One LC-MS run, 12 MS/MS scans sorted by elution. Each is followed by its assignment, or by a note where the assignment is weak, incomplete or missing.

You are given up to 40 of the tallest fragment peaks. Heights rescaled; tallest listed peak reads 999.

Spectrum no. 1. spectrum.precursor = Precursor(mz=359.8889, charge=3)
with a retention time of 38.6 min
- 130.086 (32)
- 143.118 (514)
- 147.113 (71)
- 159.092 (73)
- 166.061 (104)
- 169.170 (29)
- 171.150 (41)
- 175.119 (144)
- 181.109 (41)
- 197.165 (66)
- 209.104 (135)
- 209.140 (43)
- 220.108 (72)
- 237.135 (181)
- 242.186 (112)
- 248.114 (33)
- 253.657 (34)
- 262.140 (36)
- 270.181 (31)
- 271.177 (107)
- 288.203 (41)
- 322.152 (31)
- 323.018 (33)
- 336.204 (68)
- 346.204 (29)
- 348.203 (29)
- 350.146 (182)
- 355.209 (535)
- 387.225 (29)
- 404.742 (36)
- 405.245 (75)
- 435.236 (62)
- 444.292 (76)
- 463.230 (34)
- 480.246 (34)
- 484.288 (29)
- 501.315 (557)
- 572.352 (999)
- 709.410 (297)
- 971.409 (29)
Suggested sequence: [+57.0215]-IVVHAGGVIR
Est. probability: 70%
Could also be: anything else, 30%
Measured neutral mass: 1076.645 Da
Annotated peaks:
  572.352 y6
  501.315 y5
  355.209 y7²⁺
  143.118 a1
  709.410 y7
  237.135 internal VH
  175.119 y1
  209.104 internal HA
  242.186 a2
  271.177 y2-NH3
  444.292 y4
  336.204 internal VVH
  209.140 internal VH-CO
  181.109 internal HA-CO
  288.203 y2
  404.742 y8²⁺
  253.657 b4²⁺
  270.181 b2
  484.288 y5-NH3

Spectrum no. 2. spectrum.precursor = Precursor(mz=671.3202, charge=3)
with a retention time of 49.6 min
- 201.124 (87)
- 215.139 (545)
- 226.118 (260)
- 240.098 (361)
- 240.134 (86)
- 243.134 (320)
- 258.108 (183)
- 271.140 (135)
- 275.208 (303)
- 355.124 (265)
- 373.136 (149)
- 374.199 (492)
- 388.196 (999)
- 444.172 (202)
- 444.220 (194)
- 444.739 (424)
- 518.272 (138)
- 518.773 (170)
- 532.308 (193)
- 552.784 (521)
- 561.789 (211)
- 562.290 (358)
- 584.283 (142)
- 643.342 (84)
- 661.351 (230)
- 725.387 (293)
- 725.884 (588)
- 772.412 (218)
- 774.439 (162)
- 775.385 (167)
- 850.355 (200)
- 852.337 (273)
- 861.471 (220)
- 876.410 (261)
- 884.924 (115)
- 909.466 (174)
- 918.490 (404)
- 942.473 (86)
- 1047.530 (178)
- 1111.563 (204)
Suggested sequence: LEQQVDDLEGSLEQEKK and an aluminium ion in place of three protons (+23.958 Da), position not fixed by the fragments
Est. probability: 90%
Measured neutral mass: 2010.939 Da
Annotated peaks:
  215.139 a2
  918.490 y8
  243.134 b2
  275.208 y2
  852.337 b7
  876.410 y15-H2O²⁺
  661.351 y5
  861.471 y7
  532.308 y4
  1047.530 y9
  774.439 y6
  643.342 y5-H2O

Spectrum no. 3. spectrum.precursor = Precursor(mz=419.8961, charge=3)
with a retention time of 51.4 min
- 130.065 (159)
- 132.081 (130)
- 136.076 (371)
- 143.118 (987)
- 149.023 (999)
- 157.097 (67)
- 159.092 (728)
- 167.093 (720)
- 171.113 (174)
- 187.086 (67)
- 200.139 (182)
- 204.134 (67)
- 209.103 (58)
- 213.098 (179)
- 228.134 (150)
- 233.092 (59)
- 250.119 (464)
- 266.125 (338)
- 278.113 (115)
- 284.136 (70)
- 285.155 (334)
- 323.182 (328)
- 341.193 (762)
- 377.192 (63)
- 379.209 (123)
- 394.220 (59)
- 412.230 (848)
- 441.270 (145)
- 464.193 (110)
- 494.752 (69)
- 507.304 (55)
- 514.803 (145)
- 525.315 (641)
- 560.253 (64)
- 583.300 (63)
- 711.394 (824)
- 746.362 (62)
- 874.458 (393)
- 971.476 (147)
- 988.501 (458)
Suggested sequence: VGINYWLAH[+57.0215]K
Est. probability: 65%
Could also be: VGINYWLAHK[+57.0215], 10%; anything else, 25%
Localization is not certain.
Measured neutral mass: 1256.666 Da
Annotated peaks (top candidate):
  143.118 internal GI-CO
  412.230 y3
  711.394 y5
  341.193 y2
  159.092 imm(W)
  525.315 y4
  250.119 internal NY-CO
  988.501 y7
  874.458 y6
  136.076 imm(Y)
  266.125 internal AH[+57.0215]
  285.155 internal GIN
  323.182 y2-H2O
  200.139 internal IN-CO
  171.113 internal GI
  228.134 internal IN
  971.476 y7-NH3
  379.209 internal LAH[+57.0215]
  278.113 internal NY
  464.193 internal NYW
  494.752 y7²⁺
  157.097 b2
  394.220 y3-H2O
  507.304 y4-H2O

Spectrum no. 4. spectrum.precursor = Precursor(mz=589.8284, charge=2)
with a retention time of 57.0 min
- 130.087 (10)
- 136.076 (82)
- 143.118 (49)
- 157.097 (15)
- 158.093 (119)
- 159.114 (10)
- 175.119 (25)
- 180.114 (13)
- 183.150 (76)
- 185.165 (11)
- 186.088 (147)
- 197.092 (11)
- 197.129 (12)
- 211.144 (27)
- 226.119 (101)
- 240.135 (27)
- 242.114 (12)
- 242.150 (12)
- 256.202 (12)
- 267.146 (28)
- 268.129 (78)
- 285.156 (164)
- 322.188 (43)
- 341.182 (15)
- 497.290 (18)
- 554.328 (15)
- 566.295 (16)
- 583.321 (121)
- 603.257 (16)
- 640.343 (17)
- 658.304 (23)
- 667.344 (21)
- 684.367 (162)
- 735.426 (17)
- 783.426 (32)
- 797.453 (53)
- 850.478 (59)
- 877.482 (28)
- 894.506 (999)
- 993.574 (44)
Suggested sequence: NAVPITPTLN[-17.0265]R
Est. probability: 70%
Could also be: anything else, 30%
Measured neutral mass: 1177.642 Da
Annotated peaks:
  894.506 y8
  285.156 b3
  684.367 y6
  186.088 b2
  583.321 y5
  158.093 a2
  268.129 b3-NH3
  183.150 internal PI-CO
  797.453 y7
  993.574 y9
  267.146 b3-H2O
  877.482 y8-NH3
  211.144 internal PI
  175.119 y1
  667.344 y6-NH3
  497.290 y9²⁺
  566.295 y5-NH3
  197.129 internal VP

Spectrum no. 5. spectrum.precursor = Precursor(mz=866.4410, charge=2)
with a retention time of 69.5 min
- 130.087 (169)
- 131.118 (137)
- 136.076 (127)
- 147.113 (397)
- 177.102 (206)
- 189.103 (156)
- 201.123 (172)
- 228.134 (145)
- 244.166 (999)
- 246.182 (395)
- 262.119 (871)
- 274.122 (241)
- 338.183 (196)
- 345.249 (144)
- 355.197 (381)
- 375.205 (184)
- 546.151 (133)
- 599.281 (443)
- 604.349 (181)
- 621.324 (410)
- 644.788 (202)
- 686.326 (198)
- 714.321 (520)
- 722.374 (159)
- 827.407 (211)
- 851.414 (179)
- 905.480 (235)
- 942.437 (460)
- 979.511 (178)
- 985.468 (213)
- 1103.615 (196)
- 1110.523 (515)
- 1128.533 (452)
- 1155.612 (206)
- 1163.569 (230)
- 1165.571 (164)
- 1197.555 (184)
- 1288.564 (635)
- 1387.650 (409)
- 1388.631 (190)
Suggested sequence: [+57.0215]-FGISDHIDSVC[+57.0215]VVVK
Est. probability: 70%
Could also be: anything else, 30%
Measured neutral mass: 1730.867 Da
Annotated peaks:
  262.119 b2
  1288.564 b11
  714.321 b6
  1110.523 b10-H2O
  942.437 b8
  1128.533 b10
  147.113 y1
  246.182 y2
  905.480 y8
  827.407 b7
  1155.612 y10
  177.102 a1
  644.788 b11²⁺
  686.326 a6
  375.205 b3
  604.349 y5
  201.123 internal IS
  130.087 y1-NH3
  345.249 y3

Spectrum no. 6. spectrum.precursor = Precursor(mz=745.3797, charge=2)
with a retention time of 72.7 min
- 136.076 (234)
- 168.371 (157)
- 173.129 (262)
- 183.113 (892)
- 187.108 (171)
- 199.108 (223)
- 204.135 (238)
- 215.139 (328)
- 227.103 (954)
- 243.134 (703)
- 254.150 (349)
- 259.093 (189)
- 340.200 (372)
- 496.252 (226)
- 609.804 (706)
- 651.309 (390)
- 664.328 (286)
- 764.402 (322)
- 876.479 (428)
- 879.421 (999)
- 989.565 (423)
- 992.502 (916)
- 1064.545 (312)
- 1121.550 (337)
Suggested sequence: LSAPELDIDANFK[+57.0215]
Est. probability: 70%
Could also be: anything else, 30%
Measured neutral mass: 1488.745 Da
Annotated peaks:
  879.421 y7
  227.103 internal PE
  992.502 y8
  183.113 b2-H2O
  609.804 y10²⁺
  243.134 internal EL
  651.309 y5
  254.150 b3-H2O
  1121.550 y9
  215.139 internal EL-CO
  764.402 y6
  173.129 a2
  204.135 y1
  199.108 internal PE-CO
  187.108 y1-NH3

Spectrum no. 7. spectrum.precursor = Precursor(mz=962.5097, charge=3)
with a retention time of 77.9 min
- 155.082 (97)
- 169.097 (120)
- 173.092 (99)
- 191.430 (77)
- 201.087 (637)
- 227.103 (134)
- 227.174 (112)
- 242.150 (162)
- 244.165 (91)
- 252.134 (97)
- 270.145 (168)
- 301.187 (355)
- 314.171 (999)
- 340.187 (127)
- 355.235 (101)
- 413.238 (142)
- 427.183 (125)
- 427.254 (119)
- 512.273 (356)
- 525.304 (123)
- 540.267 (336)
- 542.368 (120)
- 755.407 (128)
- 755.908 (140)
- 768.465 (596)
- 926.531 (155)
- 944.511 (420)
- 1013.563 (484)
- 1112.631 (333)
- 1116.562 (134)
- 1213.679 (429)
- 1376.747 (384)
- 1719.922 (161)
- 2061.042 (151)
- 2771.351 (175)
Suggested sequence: AELIQVTAGDPATLEYTVSGTPELKPK[+57.0215]
Est. probability: 35%
Could also be: AELIQVTAGDPATLEYTVSGTPELK[+57.0215]PK, 30%; anything else, 35%
Localization is not certain.
Measured neutral mass: 2884.507 Da
Annotated peaks (top candidate):
  314.171 b3
  201.087 b2
  768.465 y6
  1013.563 y9
  1213.679 y11
  944.511 y17²⁺
  1376.747 y12
  512.273 internal PATLE
  301.187 y2
  1112.631 y10
  270.145 internal PAT
  242.150 internal IQ
  1719.922 y15
  926.531 y8
  227.103 internal PE
  340.187 internal PEL
  169.097 internal PA
  542.368 y4
  427.254 b4
  227.174 internal LI
  355.235 internal LIQ
  173.092 a2
  252.134 internal PAT-H2O

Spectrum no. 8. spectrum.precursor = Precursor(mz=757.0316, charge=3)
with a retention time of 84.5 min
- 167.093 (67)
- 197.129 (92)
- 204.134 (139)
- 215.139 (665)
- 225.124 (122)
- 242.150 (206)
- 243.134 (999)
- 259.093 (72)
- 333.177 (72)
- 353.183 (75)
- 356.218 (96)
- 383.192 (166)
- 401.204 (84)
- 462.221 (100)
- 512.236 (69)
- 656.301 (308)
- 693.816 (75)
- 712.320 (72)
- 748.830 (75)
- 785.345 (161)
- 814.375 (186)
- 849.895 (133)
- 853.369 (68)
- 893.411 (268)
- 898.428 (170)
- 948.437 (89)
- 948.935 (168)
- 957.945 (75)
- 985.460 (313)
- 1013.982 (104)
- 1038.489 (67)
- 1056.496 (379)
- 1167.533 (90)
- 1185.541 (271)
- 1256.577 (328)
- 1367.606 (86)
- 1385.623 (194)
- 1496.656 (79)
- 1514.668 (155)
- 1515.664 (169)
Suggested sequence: LELQSALEEAEASLEH[+57.0215]EEGK
Est. probability: 90%
Measured neutral mass: 2268.073 Da; Order taken from the database: L1-E2, G19-K20
Annotated peaks:
  243.134 b2
  215.139 a2
  1056.496 y9
  1256.577 y11
  985.460 y8
  656.301 y5
  1185.541 y10
  893.411 y16²⁺
  242.150 internal LQ
  1385.623 y12
  814.375 y14²⁺
  898.428 y7
  1515.664 y13 13C
  948.935 y17-NH3²⁺
  785.345 y6
  1514.668 y13
  204.134 y2
  849.895 y15²⁺
  225.124 b2-H2O
  1013.982 y18²⁺
  462.221 y4
  356.218 b3
  1167.533 y10-H2O
  948.437 y17-H2O²⁺
  1367.606 y12-H2O
  401.204 internal SALE
  1496.656 y13-H2O
  748.830 y13-H2O²⁺
  333.177 y3
  259.093 internal EE
  167.093 y3²⁺
  1038.489 y9-H2O

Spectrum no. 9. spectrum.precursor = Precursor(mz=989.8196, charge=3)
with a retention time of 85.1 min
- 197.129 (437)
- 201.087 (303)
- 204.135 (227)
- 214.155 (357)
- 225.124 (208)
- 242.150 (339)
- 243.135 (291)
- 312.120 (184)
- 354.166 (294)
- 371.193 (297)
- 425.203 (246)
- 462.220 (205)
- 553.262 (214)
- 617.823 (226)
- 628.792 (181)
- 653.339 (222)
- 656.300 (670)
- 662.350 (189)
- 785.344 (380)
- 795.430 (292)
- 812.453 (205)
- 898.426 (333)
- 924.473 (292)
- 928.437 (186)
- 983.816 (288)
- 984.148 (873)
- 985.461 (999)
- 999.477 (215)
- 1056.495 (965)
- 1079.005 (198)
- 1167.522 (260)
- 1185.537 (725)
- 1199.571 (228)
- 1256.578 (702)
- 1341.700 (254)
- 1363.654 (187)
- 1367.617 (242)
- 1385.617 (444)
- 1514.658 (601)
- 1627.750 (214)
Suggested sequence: QLEAEKLELQSALEEAEASLEH[+57.0215]EEGK
Est. probability: 70%
Could also be: anything else, 30%
Measured neutral mass: 2966.437 Da
Annotated peaks:
  985.461 y8
  1056.495 y9
  984.148 precursor-NH3³⁺
  1185.537 y10
  1256.578 y11
  656.300 y5
  1514.658 y13
  1385.617 y12
  785.344 y6
  214.155 a2
  242.150 b2
  898.426 y7
  201.087 internal EA
  371.193 b3
  354.166 b3-NH3
  924.473 b8-NH3
  795.430 b7-NH3
  243.135 internal LE
  983.816 precursor-H2O³⁺
  1167.522 y10-H2O
  425.203 b4-NH3
  1367.617 y12-H2O
  204.135 y2
  1627.750 y14
  553.262 b5-H2O
  225.124 b2-NH3
  812.453 b7
  462.220 y4
  662.350 b12-NH3²⁺
  1363.654 y24²⁺
  628.792 y11²⁺

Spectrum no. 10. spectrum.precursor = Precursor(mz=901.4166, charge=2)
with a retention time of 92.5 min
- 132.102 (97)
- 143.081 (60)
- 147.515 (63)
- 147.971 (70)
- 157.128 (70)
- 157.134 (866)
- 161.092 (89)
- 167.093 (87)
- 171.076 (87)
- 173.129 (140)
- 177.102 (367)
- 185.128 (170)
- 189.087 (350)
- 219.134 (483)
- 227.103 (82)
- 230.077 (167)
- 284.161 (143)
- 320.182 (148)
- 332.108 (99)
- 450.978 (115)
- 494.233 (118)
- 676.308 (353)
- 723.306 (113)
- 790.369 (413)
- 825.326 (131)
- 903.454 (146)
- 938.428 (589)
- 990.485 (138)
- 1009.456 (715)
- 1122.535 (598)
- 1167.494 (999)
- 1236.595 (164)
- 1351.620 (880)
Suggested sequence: AISDELDH[+57.0215]ALNDMTSI
Est. probability: 50%
Could also be: AISDE[+57.0215]LDHALNDMTSI, 10%; AISDELD[+57.0215]HALNDMTSI, 5%; AISD[+57.0215]ELDHALNDMTSI, 5%; anything else, 30%
Localization is not certain.
Measured neutral mass: 1800.819 Da
Annotated peaks (top candidate):
  1351.620 b12
  157.134 a2
  1009.456 b9
  1122.535 b10
  938.428 b8
  219.134 y2
  676.308 b12²⁺
  189.087 internal TS
  185.128 b2
  230.077 internal ND
  1236.595 b11
  320.182 y3
  494.233 internal LDH[+57.0215]A
  332.108 internal SDE
  132.102 y1
  161.092 internal TS-CO
  171.076 internal TS-H2O

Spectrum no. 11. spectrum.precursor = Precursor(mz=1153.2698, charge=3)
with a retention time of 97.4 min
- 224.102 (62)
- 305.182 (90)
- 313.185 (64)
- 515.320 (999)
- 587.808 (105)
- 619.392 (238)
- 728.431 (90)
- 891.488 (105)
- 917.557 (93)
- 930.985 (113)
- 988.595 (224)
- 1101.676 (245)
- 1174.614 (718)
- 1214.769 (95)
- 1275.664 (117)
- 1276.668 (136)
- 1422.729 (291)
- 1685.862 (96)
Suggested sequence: IHK[+27.9949]LVIANALIEDEGEYVFTPDAYNVPLSAK
Est. probability: 30%
Could also be: [+27.9949]-IHKLVIANALIEDEGEYVFTPDAYNVPLSAK, 5%; anything else, 65%
Localization is not certain.
Measured neutral mass: 3456.788 Da
Annotated peaks (top candidate):
  515.320 y5
  1174.614 y11
  1422.729 y13
  1101.676 b10
  619.392 b5
  988.595 b9
  1276.668 y12 13C
  1275.664 y12
  587.808 y11²⁺
  891.488 y8
  1214.769 b11
  917.557 b8
  305.182 y3
  728.431 y7

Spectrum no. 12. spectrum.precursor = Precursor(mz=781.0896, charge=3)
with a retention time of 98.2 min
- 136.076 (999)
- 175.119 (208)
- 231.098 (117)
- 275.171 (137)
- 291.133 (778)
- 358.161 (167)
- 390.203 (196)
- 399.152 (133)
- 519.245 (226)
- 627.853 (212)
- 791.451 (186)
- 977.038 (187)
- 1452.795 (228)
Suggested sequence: [+27.9949]-VYVEELKPTPEGDLEILLQK
Est. probability: 40%
Could also be: anything else, 60%
Measured neutral mass: 2340.247 Da
Annotated peaks:
  136.076 imm(Y)
  291.133 b2
  1452.795 y13
  519.245 b4
  627.853 y11²⁺
  390.203 b3
  358.161 internal VEE
  275.171 y2
  399.152 internal PEGD

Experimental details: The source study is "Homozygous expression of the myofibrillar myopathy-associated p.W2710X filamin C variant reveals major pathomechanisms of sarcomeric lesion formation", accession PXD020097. In terms of species, the sample is from Mus musculus. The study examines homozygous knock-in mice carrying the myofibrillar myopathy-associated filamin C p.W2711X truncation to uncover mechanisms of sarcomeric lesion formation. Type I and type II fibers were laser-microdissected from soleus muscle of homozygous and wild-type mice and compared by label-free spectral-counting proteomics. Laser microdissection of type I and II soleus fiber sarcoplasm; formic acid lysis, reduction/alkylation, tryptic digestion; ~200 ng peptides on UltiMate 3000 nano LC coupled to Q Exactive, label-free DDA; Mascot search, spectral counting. The sample: material: soleus muscle fiber sarcoplasm, laser-microdissected; extract: tryptic digest. Digested with trypsin. Spectra from Q Exactive.